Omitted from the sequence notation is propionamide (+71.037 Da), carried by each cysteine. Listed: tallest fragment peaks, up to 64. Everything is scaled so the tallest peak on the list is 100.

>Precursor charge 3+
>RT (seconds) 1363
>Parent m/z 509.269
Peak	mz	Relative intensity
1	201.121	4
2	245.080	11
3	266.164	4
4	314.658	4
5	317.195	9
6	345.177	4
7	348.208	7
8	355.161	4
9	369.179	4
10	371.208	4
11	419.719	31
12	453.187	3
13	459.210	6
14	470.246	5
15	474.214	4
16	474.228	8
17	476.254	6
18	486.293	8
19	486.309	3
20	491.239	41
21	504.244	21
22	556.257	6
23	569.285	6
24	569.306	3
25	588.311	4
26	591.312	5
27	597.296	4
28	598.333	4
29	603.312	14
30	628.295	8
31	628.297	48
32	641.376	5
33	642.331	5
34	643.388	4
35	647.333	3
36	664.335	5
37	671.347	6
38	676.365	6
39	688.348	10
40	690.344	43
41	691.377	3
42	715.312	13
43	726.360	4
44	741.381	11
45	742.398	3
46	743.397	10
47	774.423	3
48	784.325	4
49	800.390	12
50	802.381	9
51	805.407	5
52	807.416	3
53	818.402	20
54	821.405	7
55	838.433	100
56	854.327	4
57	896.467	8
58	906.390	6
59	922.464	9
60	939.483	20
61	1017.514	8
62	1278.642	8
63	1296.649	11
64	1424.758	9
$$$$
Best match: TKDELTPLHCAAR
Certainty: confident
Molecular formula: C64H108N20O21S
Calculated monoisotopic mass: 1524.7719 Da
Backbone bonds with an ion: 10 of 12
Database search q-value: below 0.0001
Protein match: Ankyrin-1 (ANK1, P16157)
Position in protein: 269-281
Taxon: Homo sapiens
Measured neutral mass: 1524.785 Da
Annotation: 314.66 is y5++, 317.20 is y3, 345.18 is b3, 419.72 is y7++, 459.21 is DELT internal, 470.25 is y8++, 474.21 is b4, 491.24 is y4, 569.29 is b5-H2O, 591.31 is y10++, 628.30 is y5, 688.35 is b6, 741.38 is y6, 821.41 is y7-NH3, 838.43 is y7, 922.46 is y8-NH3, 939.48 is y8, 1278.64 is y11-H2O, 1296.65 is y11, 1424.76 is y12

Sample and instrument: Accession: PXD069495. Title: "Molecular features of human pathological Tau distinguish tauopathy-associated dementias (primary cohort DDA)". Sample: Homo sapiens. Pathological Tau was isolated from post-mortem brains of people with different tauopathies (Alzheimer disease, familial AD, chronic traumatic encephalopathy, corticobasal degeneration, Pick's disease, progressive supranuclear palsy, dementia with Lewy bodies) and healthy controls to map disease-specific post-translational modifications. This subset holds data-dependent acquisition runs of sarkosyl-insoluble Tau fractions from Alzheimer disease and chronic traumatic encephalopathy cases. Experimental condition: material: cerebral cortex; clinical group: Alzheimer disease; extract: sarkosyl-insoluble fraction. Protease for the digest: trypsin. Instrument of acquisition: timsTOF Pro.